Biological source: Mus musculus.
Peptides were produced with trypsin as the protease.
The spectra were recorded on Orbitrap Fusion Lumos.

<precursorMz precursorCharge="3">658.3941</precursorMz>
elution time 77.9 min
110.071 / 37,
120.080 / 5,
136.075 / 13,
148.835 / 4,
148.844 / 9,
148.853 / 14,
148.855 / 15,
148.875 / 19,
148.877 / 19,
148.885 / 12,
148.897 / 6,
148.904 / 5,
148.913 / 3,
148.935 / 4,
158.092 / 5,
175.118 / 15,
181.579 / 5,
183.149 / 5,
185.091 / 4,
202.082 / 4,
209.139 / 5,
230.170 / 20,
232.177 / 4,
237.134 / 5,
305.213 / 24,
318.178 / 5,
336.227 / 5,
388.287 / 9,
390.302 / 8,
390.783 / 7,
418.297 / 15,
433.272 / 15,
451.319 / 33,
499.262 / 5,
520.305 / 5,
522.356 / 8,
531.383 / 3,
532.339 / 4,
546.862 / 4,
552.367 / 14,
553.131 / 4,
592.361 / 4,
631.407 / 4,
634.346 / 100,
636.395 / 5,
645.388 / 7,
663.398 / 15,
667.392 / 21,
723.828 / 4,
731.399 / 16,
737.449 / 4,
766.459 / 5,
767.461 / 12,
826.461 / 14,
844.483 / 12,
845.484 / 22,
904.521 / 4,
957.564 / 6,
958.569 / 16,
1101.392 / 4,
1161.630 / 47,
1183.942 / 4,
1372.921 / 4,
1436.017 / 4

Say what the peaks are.
- 634.35: b3
- 110.07: immonium H
- 451.32: y1
- 305.21: whole tag
- 667.39: y3
- 731.40: b4
- 433.27: b1
- 552.37: y2
- 844.48: b5
- 957.56: b6
- 766.46: y4
- 520.31: b2

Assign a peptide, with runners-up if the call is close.
[TMTpro]-QSNPLLIHVDTK[TMTpro]
How sure: 99%

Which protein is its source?
Prolyl endopeptidase (Prep, Q9QUR6), residues 666 to 677.

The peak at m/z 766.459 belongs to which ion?
The peak at m/z 766.459 comes from y4, that is, the last 4 residues (VDTK), charge 1+.

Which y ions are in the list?
y1, y2, y3 and y4.